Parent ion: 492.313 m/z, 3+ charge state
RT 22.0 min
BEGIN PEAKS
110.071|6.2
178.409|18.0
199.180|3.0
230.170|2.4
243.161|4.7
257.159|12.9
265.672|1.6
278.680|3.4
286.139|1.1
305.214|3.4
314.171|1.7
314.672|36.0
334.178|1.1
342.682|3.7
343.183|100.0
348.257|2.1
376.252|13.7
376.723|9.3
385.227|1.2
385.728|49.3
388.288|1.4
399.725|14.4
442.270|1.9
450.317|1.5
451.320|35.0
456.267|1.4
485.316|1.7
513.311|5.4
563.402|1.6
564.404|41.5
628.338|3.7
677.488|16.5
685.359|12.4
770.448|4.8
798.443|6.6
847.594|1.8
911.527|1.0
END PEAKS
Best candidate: (tmtpro)-AHDGIILK(tmtpro)
Posterior probability: 99%
Runners-up: -
Formula: C55[13C]14H117N13[15N]4O17; Backbone bonds with an ion: 7 of 7; From protein: Intraflagellar transport protein 80 homolog (IFT80, Q9P2H3); Location: 186-193; Taxon: Homo sapiens; Order not shown by the fragments: none
Annotated peaks: 343.183 (b4^2+), 564.404 (y2), 314.672 (b3^2+), 451.320 (y1), 677.488 (y3), 399.725 (b5^2+), 376.252 (b1), 257.159 (b2^2+), 685.359 (b4), 798.443 (b5), 110.071 (imm H), 513.311 (b2), 770.448 (a5), 628.338 (b3), 305.214 (tag ion), 348.257 (a1), 847.594 (y5), 485.316 (a2), 456.267 (b6^2+), 286.139 (DGI internal), 334.178 (b4-H2O^2+), 911.527 (b6)

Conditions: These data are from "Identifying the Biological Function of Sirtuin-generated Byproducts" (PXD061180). Origin (species): Homo sapiens. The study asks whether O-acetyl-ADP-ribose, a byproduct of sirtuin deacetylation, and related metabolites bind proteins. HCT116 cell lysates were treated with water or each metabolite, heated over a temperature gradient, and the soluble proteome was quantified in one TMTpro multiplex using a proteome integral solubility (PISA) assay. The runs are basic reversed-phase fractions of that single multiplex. Sample details: strain: HCT116; material: cell lysate; extract: soluble fraction after 48-58 °C heat gradient; multiplexed treatments: water control, O-acetyl-ADP-ribose, ADP-ribose, nicotinamide, NAD, AMP (1 mM each). The peptides result from digestion with trypsin. Precursors were fragmented using HCD; instrument: Orbitrap Fusion Lumos.